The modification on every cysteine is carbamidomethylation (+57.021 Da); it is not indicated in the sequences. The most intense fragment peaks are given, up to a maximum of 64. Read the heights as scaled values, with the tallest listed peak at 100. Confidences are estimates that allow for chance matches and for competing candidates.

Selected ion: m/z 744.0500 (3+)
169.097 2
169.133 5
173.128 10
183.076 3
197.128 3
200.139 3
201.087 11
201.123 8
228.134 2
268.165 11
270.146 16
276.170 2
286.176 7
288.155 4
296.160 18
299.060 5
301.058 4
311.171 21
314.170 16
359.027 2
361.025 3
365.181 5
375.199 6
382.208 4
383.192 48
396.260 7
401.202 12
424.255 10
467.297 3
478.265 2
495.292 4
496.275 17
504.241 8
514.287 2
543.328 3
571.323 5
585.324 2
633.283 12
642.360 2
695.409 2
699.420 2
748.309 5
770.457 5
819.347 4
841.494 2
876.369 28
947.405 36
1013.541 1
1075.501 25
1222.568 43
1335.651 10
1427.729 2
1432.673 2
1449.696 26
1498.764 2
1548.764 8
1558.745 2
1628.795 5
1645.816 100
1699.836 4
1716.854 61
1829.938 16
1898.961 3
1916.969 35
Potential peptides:
#1 (ac)-ASLSLAPVNIFKAGADEERAE, 99%
Molecular formula: C97H156N26O34; Calculated monoisotopic mass: 2229.1277 Da; Cleavages seen: 17 of 20; Measured neutral mass: 2229.128 Da; Residues the ladder does not order: A1-S2, R19-E21
Annotated peaks: 1645.816: y15, 1716.854: y16, 383.192: b4-H2O, 1222.568: y11, 947.405: y9, 1916.969: y18, 876.369: y8, 1449.696: y13, 1075.501: y10, 311.171: internal PVN, 296.160: b3-H2O, 496.275: b5-H2O, 1829.938: y17, 270.146: internal SLS-H2O, 314.170: b3, 633.283: y5, 401.202: b4, 268.165: internal APV, 201.087: b2, 1335.651: y12, 424.255: internal PVNI, 173.128: internal SL-CO, 201.123: internal SL, 504.241: y4, 1548.764: y14, 286.176: a3, 375.199: y3, 748.309: y6, 1628.795: y15-NH3, 169.133: internal PV-CO, 571.323: internal PVNIF, 1699.836: y16-NH3, 288.155: internal SLS, 819.347: y7, 382.208: internal APVN, 183.076: b2-H2O, 197.128: internal PV, 1898.961: y18-H2O, 200.139: internal KA, 228.134: internal NI, 276.170: internal FK, 699.420: internal PVNIFK, 169.097: internal AP, 585.324: b6, 514.287: b5, 1432.673: y13-NH3

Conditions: Sample origin: Homo sapiens. Affinity- and ion-exchange-purified Sgk3 was reduced, alkylated with iodoacetamide, digested with GluC in urea/ammonium bicarbonate, and desalted on C18 stagetips. Nano-LC on a C18 column with a 60 min gradient, then data-dependent HCD on a Q Exactive HF or HF-X. Recorded for this sample: strain: HEK 293T cells (expression host); material: purified recombinant Sgk3 protein; extract: GluC digest. Proteolytic enzyme: Glu-C. Processing: isotope clusters collapsed and converted to charge 1; other peaks left as measured.